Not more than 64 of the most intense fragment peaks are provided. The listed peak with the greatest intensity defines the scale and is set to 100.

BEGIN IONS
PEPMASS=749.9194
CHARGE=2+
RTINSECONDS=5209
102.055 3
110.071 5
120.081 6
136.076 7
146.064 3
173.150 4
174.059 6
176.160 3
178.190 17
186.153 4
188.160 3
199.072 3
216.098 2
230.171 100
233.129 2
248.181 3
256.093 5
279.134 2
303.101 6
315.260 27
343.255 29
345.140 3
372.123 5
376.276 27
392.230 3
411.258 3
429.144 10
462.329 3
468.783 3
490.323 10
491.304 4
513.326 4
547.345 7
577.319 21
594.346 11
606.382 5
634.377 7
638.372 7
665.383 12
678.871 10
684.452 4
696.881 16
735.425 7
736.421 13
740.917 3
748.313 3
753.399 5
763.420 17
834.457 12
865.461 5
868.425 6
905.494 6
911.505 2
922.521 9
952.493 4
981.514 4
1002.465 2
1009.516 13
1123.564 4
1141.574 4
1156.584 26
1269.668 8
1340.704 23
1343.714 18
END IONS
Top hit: [TMT6plex]-IFGSEAAW[Dioxidation]K[TMT6plex]
Estimated probability: 0.90
PTMs: a TMT 6/10/11-plex tag on the N-terminus, dioxidation on W8 and a TMT 6/10/11-plex tag on K9; Molecular formula: C64[13C]8H109N13[15N]2O19; Mass error: +0.6 ppm; Cleavages seen: 8 of 8; Neutral mass: 1497.824 Da; Order not fixed by the main ion series: none
Labelled peaks: y1 at 376.276, y2 at 594.346, y3 at 665.383, y4 at 736.421, y5 at 865.461, y6 at 952.493, y7 at 1009.516, y8 at 1156.584, b1 at 343.255, b2 at 490.323, b3 at 547.345, b4 at 634.377, b5 at 763.420, b6 at 834.457, b7 at 905.494, b8 at 1123.564, y2-NH3 at 577.319, a1 at 315.260, a2 at 462.329, a4 at 606.382, a5 at 735.425, precursor-H2O²⁺ at 740.917, internal GSEA at 345.140, immonium E at 102.055, immonium F at 120.081, tag ion at 230.171

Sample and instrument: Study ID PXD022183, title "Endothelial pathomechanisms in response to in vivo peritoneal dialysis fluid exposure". Derived from Homo sapiens. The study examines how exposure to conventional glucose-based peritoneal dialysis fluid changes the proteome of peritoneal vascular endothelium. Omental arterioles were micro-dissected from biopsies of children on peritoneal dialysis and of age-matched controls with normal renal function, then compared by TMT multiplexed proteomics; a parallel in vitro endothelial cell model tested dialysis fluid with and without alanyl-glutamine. Proteins were digested with trypsin. How were the spectra acquired? On Q Exactive, using HCD.